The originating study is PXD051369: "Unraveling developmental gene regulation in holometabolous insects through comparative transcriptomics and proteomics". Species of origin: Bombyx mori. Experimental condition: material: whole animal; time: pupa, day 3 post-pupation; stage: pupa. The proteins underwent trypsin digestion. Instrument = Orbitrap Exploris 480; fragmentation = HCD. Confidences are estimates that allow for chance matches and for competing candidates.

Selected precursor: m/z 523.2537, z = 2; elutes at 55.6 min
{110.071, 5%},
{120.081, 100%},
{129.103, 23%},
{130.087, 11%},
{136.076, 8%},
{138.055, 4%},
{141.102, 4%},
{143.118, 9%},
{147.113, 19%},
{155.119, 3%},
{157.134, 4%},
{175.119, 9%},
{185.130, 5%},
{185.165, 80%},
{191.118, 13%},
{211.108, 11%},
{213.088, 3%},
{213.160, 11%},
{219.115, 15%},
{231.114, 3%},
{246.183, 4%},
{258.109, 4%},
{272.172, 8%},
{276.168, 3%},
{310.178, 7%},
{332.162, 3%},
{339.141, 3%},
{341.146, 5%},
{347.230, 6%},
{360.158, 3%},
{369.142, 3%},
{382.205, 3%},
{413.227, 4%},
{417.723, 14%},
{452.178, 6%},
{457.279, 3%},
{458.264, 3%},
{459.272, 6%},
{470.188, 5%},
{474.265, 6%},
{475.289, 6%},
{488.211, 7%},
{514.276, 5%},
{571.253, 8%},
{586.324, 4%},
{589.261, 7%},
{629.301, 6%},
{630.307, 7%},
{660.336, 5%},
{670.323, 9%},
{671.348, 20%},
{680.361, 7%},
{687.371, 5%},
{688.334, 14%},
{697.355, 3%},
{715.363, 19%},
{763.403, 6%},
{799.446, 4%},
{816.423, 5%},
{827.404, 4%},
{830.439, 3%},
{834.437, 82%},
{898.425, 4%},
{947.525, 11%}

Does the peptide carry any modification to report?
Yes. On the peptide: oxidation on M3.

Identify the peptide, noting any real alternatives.
FAM[+15.9949]ADALYK
ID confidence: 0.99

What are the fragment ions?
Imm-F: 120.081
y1-H2O: 129.103
y1-NH3: 130.087
Imm-Y: 136.076
y1: 147.113
a2: 191.118
b2: 219.115
int(ADA): 258.109
y2: 310.178
y6: 680.361
y7-CH4SO: 763.403
y7: 827.404
y8-CH4SO: 834.437
y8: 898.425

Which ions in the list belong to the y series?
y1, y2, y6, y7 and y8.

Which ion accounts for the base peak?
The m/z 120.081 peak is Imm-F, meaning the immonium ion of phenylalanine.